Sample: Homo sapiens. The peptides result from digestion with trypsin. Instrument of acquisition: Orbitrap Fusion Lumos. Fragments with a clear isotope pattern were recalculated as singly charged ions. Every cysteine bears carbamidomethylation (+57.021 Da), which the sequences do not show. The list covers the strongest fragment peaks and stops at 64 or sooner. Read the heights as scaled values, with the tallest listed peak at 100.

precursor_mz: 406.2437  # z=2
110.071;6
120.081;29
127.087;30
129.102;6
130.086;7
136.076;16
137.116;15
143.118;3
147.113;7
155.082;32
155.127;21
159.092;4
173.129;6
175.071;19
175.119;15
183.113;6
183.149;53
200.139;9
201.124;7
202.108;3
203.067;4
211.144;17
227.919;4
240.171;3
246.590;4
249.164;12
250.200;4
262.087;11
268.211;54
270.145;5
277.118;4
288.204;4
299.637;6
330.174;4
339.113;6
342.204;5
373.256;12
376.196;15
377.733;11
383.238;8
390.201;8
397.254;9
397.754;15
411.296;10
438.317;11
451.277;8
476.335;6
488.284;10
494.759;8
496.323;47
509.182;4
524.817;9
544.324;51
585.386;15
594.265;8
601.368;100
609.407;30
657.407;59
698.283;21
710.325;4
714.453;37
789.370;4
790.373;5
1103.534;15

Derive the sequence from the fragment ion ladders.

Precursor at m/z 406.2437 and 2+, hence neutral mass 810.473 Da.

The y ions, taken from the C-terminus, build up from water plus a proton (19.018):
y1 155.127: +136.109 = K(+8.01)
y2 268.211: +113.084 = L/I
y3 397.254: +129.043 = E
y4 544.324: +147.070 = F
y5 657.407: +113.083 = L/I
From: last y ion; to: whole peptide (MH+); difference: 154.07 = perhaps G + P (order unknown)

Together the steps give (154.07 Da)LFELK[Label:13C(6)15N(2)], with each open stretch written as its mass. Each L may be isoleucine.

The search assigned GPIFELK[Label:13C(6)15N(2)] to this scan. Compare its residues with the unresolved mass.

154.07: GP, 154.074 by calculation
Peptide mass: 810.473 Da (calculated).

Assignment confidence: confident
Annotation:
ion	m/z
y1	155.127
y2	268.211
y3	397.254
y4	544.324
y5	657.407
y6(2+)	377.733
b2	155.082
y1-18	137.116
y2-18	250.200
a2	127.087
a3	240.171
int(IFE)	390.201
F immonium	120.081